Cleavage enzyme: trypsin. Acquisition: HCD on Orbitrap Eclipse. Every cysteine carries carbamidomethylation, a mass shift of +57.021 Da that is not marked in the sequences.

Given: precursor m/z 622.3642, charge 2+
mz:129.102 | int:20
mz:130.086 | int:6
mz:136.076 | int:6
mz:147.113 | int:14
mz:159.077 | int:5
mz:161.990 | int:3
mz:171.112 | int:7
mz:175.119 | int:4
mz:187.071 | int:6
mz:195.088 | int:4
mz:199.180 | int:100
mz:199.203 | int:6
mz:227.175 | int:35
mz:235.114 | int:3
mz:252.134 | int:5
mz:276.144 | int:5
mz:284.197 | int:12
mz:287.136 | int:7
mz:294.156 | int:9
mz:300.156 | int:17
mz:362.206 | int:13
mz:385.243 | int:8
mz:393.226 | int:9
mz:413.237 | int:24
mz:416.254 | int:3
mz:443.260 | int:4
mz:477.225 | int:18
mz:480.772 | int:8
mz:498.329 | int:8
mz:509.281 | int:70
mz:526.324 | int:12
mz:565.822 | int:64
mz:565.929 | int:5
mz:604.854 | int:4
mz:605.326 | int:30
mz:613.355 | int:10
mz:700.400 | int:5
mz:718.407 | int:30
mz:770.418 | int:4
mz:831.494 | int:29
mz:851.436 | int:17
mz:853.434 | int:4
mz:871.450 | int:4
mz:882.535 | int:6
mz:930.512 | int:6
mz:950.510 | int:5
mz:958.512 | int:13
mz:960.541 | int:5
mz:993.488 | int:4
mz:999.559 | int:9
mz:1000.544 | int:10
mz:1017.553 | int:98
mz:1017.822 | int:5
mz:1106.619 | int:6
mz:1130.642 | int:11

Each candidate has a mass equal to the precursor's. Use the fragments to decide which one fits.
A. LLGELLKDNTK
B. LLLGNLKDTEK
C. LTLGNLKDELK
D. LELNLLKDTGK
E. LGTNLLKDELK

A fits best. b and y ions that find a matching peak: 18 for A, 6 for B, 4 for C, 3 for D and 4 for E.

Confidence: 0.99
Annotated peaks: 129.102 y1-H2O, 130.086 y1-NH3, 147.113 y1, 159.077 int(GE-CO), 171.112 int(LG), 187.071 int(GE), 199.180 a2, 227.175 b2, 284.197 b3, 294.156 y5-H2O 2+, 300.156 int(LGE), 362.206 y3, 385.243 a4, 413.237 b4, 416.254 y7 2+, 477.225 y4, 480.772 y8 2+, 498.329 a5, 509.281 y9 2+, 526.324 b5, 565.822 y10 2+, 605.326 y5, 613.355 precursor-H2O 2+, 700.400 y6-H2O, 718.407 y6, 831.494 y7, 882.535 b8, 960.541 y8, 999.559 y9-H2O, 1000.544 y9-NH3, 1017.553 y9, 1130.642 y10